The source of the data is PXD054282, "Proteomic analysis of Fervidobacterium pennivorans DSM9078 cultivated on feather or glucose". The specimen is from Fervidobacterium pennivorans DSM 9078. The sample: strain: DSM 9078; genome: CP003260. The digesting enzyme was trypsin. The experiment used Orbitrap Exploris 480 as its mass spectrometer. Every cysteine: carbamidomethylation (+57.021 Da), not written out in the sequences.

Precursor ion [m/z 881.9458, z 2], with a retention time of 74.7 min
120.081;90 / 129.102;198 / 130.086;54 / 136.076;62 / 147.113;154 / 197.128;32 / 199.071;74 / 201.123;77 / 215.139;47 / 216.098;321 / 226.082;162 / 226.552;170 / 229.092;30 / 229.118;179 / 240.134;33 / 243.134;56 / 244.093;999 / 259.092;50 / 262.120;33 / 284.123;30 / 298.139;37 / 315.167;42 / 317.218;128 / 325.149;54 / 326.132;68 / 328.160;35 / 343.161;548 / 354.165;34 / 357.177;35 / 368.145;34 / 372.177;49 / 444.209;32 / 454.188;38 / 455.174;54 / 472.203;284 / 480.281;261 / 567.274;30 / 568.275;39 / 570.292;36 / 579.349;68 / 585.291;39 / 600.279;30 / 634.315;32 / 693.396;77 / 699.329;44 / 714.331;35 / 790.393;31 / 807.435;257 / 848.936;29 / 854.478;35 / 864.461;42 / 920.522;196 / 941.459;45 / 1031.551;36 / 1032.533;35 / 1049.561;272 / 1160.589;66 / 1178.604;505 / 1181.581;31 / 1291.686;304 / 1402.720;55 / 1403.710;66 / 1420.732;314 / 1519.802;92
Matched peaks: 147.113 y1+, 317.218 y3+, 480.281 y4+, 579.349 y5+, 693.396 y6+, 807.435 y7+, 920.522 y8+, 1049.561 y9+, 1178.604 y10+, 1291.686 y11+, 1420.732 y12+, 1519.802 y13+, 244.093 b2+, 343.161 b3+, 472.203 b4+, 585.291 b5+, 714.331 b6+, 129.102 y1-H2O+, 130.086 y1-NH3+, 1031.551 y9-H2O+, 1032.533 y9-NH3+, 1160.589 y10-H2O+, 1402.720 y12-H2O+, 1403.710 y12-NH3+, 226.082 b2-H2O+, 325.149 b3-H2O+, 326.132 b3-NH3+, 454.188 b4-H2O+, 455.174 b4-NH3+, 567.274 b5-H2O+, 216.098 a2+, 315.167 a3+, 444.209 a4+, 201.123 internal-EV-CO, 215.139 internal-EI-CO, 229.092 internal-NN, 229.118 internal-EV, 243.134 internal-EI, 259.092 internal-EE, 328.160 internal-NNV, 354.165 internal-EIE-H2O, 357.177 internal-EIN, 372.177 internal-EIE, 136.076 immonium Y
Ranked matches:
- NEVEIEEINNVYGLK	0.99
Molecular formula: C77H123N19O28
Matched intensity: 88%
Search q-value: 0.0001
Protein match: Cellobiose phosphorylase (Ferpe_0439, H9UAN6)
Residues: 112-126
Neutral mass: 1761.877 Da
Residues whose order the peaks leave open: N1-E2, G13-L14